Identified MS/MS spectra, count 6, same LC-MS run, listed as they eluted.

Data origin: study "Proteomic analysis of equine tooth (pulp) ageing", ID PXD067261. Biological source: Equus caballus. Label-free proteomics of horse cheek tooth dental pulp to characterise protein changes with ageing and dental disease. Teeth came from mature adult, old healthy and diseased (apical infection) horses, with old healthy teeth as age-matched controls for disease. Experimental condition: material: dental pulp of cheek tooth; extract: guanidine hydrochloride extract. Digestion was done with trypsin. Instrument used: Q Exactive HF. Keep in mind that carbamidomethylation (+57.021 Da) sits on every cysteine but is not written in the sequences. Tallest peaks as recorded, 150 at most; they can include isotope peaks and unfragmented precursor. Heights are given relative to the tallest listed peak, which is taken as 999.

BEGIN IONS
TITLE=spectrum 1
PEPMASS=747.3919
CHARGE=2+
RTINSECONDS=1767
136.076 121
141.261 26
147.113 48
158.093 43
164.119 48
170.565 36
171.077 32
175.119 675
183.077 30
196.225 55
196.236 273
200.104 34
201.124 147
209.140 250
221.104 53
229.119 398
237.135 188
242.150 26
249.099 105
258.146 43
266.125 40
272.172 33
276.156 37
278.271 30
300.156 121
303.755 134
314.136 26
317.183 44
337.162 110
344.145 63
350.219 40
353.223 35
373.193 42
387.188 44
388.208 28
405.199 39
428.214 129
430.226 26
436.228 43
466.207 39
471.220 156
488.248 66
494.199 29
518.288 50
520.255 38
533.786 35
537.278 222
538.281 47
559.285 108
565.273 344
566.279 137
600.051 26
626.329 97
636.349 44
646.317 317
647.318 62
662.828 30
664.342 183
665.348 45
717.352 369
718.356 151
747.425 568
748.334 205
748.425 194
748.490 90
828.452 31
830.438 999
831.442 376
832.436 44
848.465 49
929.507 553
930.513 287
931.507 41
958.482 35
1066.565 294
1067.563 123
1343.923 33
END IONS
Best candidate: VEAQHVLASAPTDR [0.99]
Peak assignments: 158.093 = y1-NH3 | 175.119 = y1 | 200.104 = internal AQ | 201.124 = a2 | 209.140 = internal HV-CO | 229.119 = b2 | 237.135 = internal HV | 266.125 = internal QH | 300.156 = b3 | 314.136 = internal PTD | 337.162 = internal AQH | 350.219 = internal HVL | 428.214 = b4 | 436.228 = internal AQHV | 466.207 = internal EAQH | 471.220 = y4-NH3 | 488.248 = y4 | 533.786 = y10²⁺ | 537.278 = a5 | 538.281 = a5 13C | 559.285 = y5 | 565.273 = b5 | 566.279 = b5 13C | 636.349 = a6 | 646.317 = y6 | 647.318 = y6 13C | 664.342 = b6 | 665.348 = b6 13C | 717.352 = y7 | 718.356 = y7 13C | 830.438 = y8 | 831.442 = y8 13C | 848.465 = b8 | 929.507 = y9 | 930.513 = y9 13C | 1066.565 = y10 | 1067.563 = y10 13C

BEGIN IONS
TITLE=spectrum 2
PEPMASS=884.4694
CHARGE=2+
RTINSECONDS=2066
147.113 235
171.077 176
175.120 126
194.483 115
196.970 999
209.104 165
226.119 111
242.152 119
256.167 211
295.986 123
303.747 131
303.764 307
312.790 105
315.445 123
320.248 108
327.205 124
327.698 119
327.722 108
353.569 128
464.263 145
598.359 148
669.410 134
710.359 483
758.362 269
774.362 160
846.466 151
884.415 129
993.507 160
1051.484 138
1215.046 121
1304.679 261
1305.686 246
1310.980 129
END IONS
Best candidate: AALAHSEEIAASQATAVK [0.90]
Peak assignments: 147.113 = y1 | 256.167 = b3 | 327.205 = b4 | 464.263 = b5 | 846.466 = y9 | 993.507 = b10 | 1304.679 = y13 | 1305.686 = y13 13C

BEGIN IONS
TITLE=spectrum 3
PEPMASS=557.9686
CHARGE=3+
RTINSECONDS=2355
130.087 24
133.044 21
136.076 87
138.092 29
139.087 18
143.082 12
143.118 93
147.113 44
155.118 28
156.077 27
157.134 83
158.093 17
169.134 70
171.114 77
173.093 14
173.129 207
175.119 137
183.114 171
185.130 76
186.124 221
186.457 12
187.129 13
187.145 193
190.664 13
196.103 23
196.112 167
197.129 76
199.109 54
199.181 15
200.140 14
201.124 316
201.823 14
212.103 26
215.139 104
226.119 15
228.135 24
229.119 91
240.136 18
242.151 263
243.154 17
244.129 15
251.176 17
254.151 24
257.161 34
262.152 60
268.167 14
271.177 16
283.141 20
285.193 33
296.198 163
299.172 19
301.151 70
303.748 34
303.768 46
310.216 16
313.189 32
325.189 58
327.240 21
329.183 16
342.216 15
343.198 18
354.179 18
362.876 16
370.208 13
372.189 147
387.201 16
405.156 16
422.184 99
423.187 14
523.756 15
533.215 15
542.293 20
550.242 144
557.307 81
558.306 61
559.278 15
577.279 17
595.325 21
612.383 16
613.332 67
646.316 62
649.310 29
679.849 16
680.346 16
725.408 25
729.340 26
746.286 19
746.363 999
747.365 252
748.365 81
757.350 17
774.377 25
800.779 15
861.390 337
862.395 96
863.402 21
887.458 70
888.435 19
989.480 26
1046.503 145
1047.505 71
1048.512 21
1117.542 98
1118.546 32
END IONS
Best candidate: VTIAGLAGKDPVQCSR [0.99]
Peak assignments: 133.044 = immonium C(cam) | 143.118 = internal GL-CO | 157.134 = internal IA-CO | 158.093 = y1-NH3 | 169.134 = internal PV-CO | 171.114 = internal GL | 173.129 = a2 | 175.119 = y1 | 183.114 = b2-H2O | 185.130 = internal IA | 186.124 = internal GK | 187.129 = internal GK 13C | 187.145 = internal TI-CO | 197.129 = internal PV | 200.140 = internal VQ-CO | 201.124 = b2 | 215.139 = internal TI | 228.135 = internal VQ | 242.151 = internal IAG | 243.154 = internal IAG 13C | 244.129 = internal KD | 257.161 = internal AGK | 262.152 = y2 | 296.198 = b3-H2O | 299.172 = internal GLAG | 301.151 = internal GKD | 313.189 = internal AGLA | 325.189 = internal PVQ | 343.198 = internal TIAG | 372.189 = internal AGKD | 405.156 = y3-NH3 | 422.184 = y3 | 423.187 = y3 13C | 523.756 = y9²⁺ | 533.215 = y4-NH3 | 550.242 = y4 | 649.310 = y5 | 679.849 = y13²⁺ | 680.346 = y13²⁺ 13C | 729.340 = y6-NH3 | 746.363 = y6 | 747.365 = y6 13C | 748.365 = y6 13C2 | 861.390 = y7 | 862.395 = y7 13C | 863.402 = y7 13C2 | 989.480 = y8 | 1046.503 = y9 | 1047.505 = y9 13C | 1048.512 = y9 13C2 | 1117.542 = y10 | 1118.546 = y10 13C

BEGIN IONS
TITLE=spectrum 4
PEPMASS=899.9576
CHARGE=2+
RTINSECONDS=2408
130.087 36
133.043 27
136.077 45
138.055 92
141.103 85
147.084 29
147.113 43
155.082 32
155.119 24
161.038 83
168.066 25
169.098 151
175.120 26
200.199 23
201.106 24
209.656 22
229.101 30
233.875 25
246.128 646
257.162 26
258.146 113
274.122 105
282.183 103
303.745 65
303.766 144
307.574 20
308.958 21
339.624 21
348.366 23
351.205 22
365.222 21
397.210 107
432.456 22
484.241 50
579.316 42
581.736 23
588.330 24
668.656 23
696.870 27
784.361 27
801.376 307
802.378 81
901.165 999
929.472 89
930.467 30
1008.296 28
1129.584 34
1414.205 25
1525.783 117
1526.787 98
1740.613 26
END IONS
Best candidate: CIPALDSIKPANEDQK [0.90]
Peak assignments: 130.087 = y1-NH3 | 133.043 = a1 | 141.103 = internal PA-CO | 147.113 = y1 | 169.098 = internal PA | 246.128 = a2 | 257.162 = y2-H2O | 258.146 = y2-NH3 | 274.122 = b2 | 282.183 = internal IPA | 397.210 = internal PALD | 484.241 = internal PALDS | 801.376 = y7 | 802.378 = y7 13C | 929.472 = y8 | 930.467 = y8 13C | 1129.584 = y10 | 1525.783 = y14 | 1526.787 = y14 13C

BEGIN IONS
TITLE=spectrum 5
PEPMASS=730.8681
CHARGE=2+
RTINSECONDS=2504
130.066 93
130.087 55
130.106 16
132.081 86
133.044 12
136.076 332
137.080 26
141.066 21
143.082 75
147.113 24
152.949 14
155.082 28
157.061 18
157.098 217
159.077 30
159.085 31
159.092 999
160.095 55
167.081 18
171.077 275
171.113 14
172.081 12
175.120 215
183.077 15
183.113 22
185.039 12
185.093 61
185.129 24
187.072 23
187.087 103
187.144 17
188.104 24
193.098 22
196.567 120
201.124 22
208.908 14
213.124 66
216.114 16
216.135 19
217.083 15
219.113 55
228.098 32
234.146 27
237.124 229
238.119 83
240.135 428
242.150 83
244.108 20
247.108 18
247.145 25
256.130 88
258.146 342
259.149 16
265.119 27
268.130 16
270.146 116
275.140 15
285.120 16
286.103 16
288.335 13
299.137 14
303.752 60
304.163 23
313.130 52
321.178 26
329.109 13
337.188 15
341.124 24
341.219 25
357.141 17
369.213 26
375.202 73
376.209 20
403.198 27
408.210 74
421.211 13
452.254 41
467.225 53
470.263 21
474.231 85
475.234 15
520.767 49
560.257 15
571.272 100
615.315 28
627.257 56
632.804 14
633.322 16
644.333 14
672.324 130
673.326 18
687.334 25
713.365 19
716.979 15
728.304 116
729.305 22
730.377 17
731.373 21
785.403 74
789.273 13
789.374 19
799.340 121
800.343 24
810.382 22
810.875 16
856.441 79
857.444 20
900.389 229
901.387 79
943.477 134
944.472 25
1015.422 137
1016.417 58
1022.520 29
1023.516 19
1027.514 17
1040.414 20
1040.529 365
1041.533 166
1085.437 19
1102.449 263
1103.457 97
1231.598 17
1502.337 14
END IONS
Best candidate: GVTYPSALTYSSSK [0.99]
Peak assignments: 130.087 = y1-NH3 | 136.076 = immonium Y | 137.080 = immonium Y 13C | 147.113 = y1 | 157.098 = b2 | 216.135 = y2-H2O | 234.146 = y2 | 238.119 = internal PSA-H2O | 240.135 = b3-H2O | 256.130 = internal PSA | 258.146 = b3 | 259.149 = b3 13C | 321.178 = y3 | 369.213 = internal PSAL | 403.198 = b4-H2O | 408.210 = y4 | 421.211 = b4 | 470.263 = internal PSALT | 520.767 = y10²⁺ | 571.272 = y5 | 633.322 = internal PSALTY | 672.324 = y6 | 673.326 = y6 13C | 785.403 = y7 | 856.441 = y8 | 857.444 = y8 13C | 943.477 = y9 | 944.472 = y9 13C | 1022.520 = y10-H2O | 1023.516 = y10-H2O 13C | 1040.529 = y10 | 1041.533 = y10 13C

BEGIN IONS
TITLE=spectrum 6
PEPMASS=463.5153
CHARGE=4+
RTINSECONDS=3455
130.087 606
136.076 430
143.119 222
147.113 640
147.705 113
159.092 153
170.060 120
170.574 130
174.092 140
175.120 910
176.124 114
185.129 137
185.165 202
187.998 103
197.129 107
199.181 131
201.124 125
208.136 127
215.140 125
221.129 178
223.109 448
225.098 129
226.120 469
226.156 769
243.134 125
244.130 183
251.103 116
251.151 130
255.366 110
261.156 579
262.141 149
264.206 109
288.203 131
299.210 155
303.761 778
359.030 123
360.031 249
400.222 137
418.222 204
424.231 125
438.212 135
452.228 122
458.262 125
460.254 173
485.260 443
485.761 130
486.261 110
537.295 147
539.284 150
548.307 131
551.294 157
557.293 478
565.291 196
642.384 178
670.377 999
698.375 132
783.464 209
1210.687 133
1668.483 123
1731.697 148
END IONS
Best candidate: KGLEELLVGGSHLKENK [0.90]
Peak assignments: 130.087 = y1-NH3 | 147.113 = y1 | 244.130 = y2-NH3 | 261.156 = y2 | 299.210 = b3 | 485.260 = y9²⁺ | 485.761 = y9²⁺ 13C | 486.261 = y9²⁺ 13C2 | 539.284 = b5-H2O | 557.293 = b5 | 642.384 = a6 | 670.377 = b6 | 783.464 = b7